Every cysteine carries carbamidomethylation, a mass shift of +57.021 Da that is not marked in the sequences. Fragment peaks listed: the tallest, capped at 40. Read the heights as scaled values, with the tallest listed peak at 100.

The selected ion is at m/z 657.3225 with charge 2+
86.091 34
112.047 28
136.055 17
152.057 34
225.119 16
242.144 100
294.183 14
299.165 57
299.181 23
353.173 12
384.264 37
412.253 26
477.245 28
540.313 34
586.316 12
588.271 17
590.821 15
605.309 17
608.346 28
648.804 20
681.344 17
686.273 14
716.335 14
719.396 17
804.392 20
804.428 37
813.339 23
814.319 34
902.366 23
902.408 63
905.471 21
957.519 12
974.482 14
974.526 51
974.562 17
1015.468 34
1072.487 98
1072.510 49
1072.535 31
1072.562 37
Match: LQGIAQQNS[Phospho]FK (0.99)
Modifications: phosphorylation on S9
Theoretical neutral mass: 1312.6177 Da
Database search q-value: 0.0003
Residues whose order the peaks leave open: L1-Q2, A5-S9, F10-K11
Labelled peaks:
294.183 y2
384.264 a4
412.253 b4
477.245 y4-H3PO4
605.309 y5-H3PO4
648.804 p-NH3(2+)
804.392 y7-H3PO4
813.339 y6-H2O
814.319 y6-NH3
902.366 y7
1015.468 y8
1072.487 y9

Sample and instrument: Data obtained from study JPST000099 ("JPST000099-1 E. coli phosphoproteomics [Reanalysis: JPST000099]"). The biological material was derived from Escherichia coli. The sample: extract: phosphopeptide enrichment. Digestion was done with trypsin. The measurements were made on TripleTOF 5600.